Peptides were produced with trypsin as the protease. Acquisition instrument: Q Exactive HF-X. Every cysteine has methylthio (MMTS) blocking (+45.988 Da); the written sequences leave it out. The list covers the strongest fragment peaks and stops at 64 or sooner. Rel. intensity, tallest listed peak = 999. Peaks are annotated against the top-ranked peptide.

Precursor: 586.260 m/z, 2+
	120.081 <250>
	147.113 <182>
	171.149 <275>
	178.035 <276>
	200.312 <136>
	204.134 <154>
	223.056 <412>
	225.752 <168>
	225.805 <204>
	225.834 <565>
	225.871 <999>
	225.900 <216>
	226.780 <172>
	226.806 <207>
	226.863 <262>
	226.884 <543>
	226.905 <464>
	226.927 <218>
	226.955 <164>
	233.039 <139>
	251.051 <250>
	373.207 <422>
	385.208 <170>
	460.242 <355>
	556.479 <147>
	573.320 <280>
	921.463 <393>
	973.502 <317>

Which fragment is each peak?
Imm-F	120.081
y1	147.113
a2	223.056
b2-H2O	233.039
b2	251.051
y3	373.207
y4	460.242
y5	573.320
y8	921.463

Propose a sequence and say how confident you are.
  CTSNFLSPEK (confidence 99%)

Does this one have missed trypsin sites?
It has none.

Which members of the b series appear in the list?
b2.